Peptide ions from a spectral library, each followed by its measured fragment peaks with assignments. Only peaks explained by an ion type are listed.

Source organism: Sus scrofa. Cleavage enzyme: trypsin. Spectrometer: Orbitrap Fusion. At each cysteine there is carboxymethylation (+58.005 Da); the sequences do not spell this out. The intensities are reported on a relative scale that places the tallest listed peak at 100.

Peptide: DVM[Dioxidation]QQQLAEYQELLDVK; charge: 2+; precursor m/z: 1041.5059
187.107;12 (a2)
215.103;7 (b2)
246.181;19 (y2)
257.124;8 (QQ internal)
292.097;29 (M[Dioxidation]Q internal)
361.209;26 (y3)
378.134;24 (b3)
420.154;11 (M[Dioxidation]QQ internal)
474.293;16 (y4)
506.196;13 (b4)
548.212;10 (M[Dioxidation]QQQ internal)
587.377;12 (y5)
634.253;14 (b5)
716.424;11 (y6)
762.311;16 (b6)
844.473;18 (y7)
875.397;23 (b7)
946.428;8 (b8)
1007.543;40 (y8)
1075.464;9 (b9)
1136.587;38 (y9)
1207.619;100 (y10)
1320.704;54 (y11)
1431.734;14 (y12-17)
1448.761;25 (y12)
Certainty: probable

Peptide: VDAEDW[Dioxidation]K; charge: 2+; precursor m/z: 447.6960
102.055;2 (E immonium)
129.102;17 (y1-18)
130.086;5 (y1-17)
147.113;11 (y1)
159.076;9 (DA-28 internal)
173.092;7 (AE-28 internal)
187.071;7 (DA internal)
187.107;64 (a2)
201.087;13 (AE internal)
215.102;75 (b2)
227.065;3 (ED-18 internal)
245.076;3 (ED internal)
286.140;6 (b3)
306.108;3 (DW[Dioxidation]-28 internal)
316.113;11 (DAE internal)
334.104;7 (DW[Dioxidation] internal)
348.155;40 (y2-17)
365.182;55 (y2)
431.139;5 (DAED internal)
462.198;5 (y3-18)
480.208;59 (y3)
534.184;5 (AEDW[Dioxidation] internal)
591.239;14 (y4-18)
609.250;27 (y4)
662.278;5 (y5-18)
680.287;100 (y5)
777.299;10 (y6-18)
795.312;82 (y6)
Certainty: probable

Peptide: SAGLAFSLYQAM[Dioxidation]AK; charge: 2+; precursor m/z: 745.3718
129.102;2 (y1-18)
131.081;9 (a2)
143.118;7 (GL-28 internal)
147.113;2 (y1)
159.076;10 (b2)
171.112;4 (GL internal)
198.087;2 (b3-18)
216.098;43 (b3)
218.150;4 (y2)
242.150;8 (AGL internal)
301.187;27 (a4)
311.171;12 (b4-18)
313.188;2 (AGLA internal)
329.182;16 (b4)
372.224;12 (a5)
381.181;10 (y3)
382.209;18 (b5-18)
400.219;16 (b5)
434.205;3 (y4-18)
452.218;22 (y4)
519.292;5 (a6)
529.278;6 (b6-18)
547.288;4 (b6)
563.255;8 (y5-17)
580.277;16 (y5)
616.309;2 (b7-18)
634.320;2 (b7)
726.315;2 (y6-17)
729.392;3 (b8-18)
736.365;2 (p-18(2+))
743.340;50 (y6)
856.423;26 (y7)
926.424;3 (y8-17)
943.455;80 (y8)
1072.518;3 (y9-18)
1073.504;4 (y9-17)
1090.524;100 (y9)
1143.553;2 (y10-18)
1144.550;2 (y10-18 isotope)
1161.560;84 (y10)
1274.642;3 (y11)
1331.663;8 (y12)
Certainty: probable

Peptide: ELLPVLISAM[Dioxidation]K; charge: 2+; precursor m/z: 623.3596
147.113;2 (y1)
169.133;13 (PV-28 internal)
183.149;1 (LP-28 internal)
197.128;14 (PV internal)
211.143;1 (LP internal)
215.139;33 (a2)
225.123;11 (b2-18)
243.134;38 (b2)
310.144;3 (y2)
310.213;10 (LPV internal)
322.107;1 (SAM[Dioxidation] internal)
356.218;4 (b3)
381.181;3 (y3)
423.296;3 (LLPV internal)
445.755;37 (y8(2+))
468.212;21 (y4)
502.297;8 (y9(2+))
510.327;1 (PVLIS internal)
534.328;3 (b5-18)
552.338;1 (b5)
581.296;15 (y5)
694.380;30 (y6)
793.447;10 (y7)
872.484;2 (y8-18)
890.500;100 (y8)
1003.582;12 (y9)
Certainty: probable